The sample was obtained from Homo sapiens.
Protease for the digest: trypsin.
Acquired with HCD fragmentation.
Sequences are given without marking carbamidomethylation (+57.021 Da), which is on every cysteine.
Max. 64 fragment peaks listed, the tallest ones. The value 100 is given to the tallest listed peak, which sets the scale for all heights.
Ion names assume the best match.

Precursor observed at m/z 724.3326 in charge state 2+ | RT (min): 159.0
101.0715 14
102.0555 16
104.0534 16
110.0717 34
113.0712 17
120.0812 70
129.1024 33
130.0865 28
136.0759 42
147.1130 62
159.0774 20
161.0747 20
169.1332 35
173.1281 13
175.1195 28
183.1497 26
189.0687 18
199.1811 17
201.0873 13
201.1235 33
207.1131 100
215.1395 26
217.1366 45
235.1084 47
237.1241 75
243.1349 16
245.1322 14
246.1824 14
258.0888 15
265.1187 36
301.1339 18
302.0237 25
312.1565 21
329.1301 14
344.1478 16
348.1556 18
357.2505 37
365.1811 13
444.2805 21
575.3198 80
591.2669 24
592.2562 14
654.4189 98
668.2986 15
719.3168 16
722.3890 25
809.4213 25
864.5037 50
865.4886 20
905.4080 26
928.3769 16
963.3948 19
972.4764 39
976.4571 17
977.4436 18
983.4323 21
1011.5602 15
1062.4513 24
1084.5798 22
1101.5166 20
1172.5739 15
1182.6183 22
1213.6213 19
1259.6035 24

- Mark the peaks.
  {"y4": 575.3198, "Imm-F": 120.0812, "y1": 147.1130, "Imm-Y": 136.0759, "y7": 972.4764, "y1-H2O": 129.1024, "y1-NH3": 130.0865, "y6": 809.4213, "y5": 722.3890, "y10": 1259.6035, "y8": 1101.5166, "a2": 161.0747, "b2": 189.0687, "y2-NH3": 348.1556, "Imm-M": 104.0534, "Imm-E": 102.0555, "b3-H2O": 258.0888, "y9": 1172.5739, "b4-H2O": 329.1301, "y2": 365.1811}

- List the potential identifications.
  {"GMSAEYSFPIW[Dioxidation]K": "highly likely, 90%"}

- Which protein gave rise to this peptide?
  Sorting and assembly machinery component 50 homolog (SAMM50, Q9Y512), residues 210 to 221.

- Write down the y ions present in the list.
  y1, y2, y4, y5, y6, y7, y8, y9 and y10.